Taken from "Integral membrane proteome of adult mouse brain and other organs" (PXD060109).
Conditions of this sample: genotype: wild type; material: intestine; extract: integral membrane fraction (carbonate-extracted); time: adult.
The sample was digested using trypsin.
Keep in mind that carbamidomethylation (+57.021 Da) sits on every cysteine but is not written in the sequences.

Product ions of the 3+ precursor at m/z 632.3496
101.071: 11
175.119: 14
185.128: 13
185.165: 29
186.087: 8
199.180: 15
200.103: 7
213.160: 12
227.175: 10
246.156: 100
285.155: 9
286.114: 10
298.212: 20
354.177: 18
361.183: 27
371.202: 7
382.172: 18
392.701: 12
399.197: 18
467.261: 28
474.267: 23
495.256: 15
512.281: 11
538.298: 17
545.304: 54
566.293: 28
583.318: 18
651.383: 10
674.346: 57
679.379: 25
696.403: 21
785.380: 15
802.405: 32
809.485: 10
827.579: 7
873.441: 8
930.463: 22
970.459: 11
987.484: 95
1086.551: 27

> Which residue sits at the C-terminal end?
R, arginine.

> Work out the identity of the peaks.
175.12 [y1+], 246.16 [y2+], 361.18 [y3+], 474.27 [y4+], 545.30 [y5+], 674.35 [y6+], 802.41 [y7+], 873.44 [y8+], 930.46 [y9+], 987.48 [y10+], 1086.55 [y11+], 286.11 [b4+], 399.20 [b5+], 512.28 [b6+], 583.32 [b7+], 696.40 [b8+], 809.49 [b9+], 785.38 [y7-NH3+], 392.70 [y7-H2O++], 970.46 [y10-NH3+], 382.17 [b5-NH3+], 495.26 [b6-NH3+], 566.29 [b7-NH3+], 679.38 [b8-NH3+], 371.20 [a5+], 185.13 [internal LA], 185.17 [internal IV-CO], 186.09 [internal GGA], 199.18 [internal LL-CO], 200.10 [internal AQ], 213.16 [internal IV], 227.18 [internal LL], 285.16 [internal GNL], 298.21 [internal LLA], 101.07 [imm. Q]

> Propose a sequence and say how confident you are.
GGGNLLAIIVGGAQEALDAR
Match confidence: near certain

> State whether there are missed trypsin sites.
No.

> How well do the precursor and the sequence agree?
Expected m/z 632.3497; deviation -0.1 ppm.

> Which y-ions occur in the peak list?
y1, y2, y3, y4, y5, y6, y7, y8, y9, y10 and y11.